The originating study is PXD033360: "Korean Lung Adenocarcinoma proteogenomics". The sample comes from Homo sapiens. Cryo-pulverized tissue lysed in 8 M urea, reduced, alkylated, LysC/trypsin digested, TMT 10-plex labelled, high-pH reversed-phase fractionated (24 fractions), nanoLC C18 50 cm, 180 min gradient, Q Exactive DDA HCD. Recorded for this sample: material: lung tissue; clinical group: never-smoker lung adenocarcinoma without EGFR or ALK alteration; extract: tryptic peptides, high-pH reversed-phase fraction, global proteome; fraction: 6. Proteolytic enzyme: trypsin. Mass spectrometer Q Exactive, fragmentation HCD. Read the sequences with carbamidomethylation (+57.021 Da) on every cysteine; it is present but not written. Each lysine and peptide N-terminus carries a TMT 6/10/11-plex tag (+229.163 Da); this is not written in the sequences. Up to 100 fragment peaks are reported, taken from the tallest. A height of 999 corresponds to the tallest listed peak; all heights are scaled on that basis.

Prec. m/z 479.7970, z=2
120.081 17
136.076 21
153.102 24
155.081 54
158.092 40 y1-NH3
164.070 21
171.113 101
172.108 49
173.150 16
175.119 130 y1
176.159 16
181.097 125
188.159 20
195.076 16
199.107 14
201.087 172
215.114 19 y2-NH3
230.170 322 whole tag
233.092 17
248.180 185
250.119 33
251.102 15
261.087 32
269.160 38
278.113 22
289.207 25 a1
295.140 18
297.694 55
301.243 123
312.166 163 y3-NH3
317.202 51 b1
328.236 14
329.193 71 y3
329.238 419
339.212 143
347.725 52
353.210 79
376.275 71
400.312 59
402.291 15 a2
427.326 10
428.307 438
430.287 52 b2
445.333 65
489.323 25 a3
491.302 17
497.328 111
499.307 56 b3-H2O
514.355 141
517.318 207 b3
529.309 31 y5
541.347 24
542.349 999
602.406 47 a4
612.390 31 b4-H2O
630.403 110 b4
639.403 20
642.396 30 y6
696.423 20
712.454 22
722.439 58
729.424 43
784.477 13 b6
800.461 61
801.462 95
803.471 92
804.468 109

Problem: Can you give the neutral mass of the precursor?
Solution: Taking the proton mass 1.00728 off the m/z and then multiplying by 2 gives 957.579 Da.

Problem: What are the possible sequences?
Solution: {"SLSLPGR": "confident, 98%"}

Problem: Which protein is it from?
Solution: Isoform 2 of Synaptopodin-2 (SYNPO2, Q9UMS6-2), residues 1089 to 1095.

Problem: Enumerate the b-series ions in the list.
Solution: b1, b2, b3, b4 and b6.

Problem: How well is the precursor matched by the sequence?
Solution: With a calculated m/z of 479.7978, the error comes to -1.6 ppm.

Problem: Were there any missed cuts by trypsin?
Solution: No site was missed.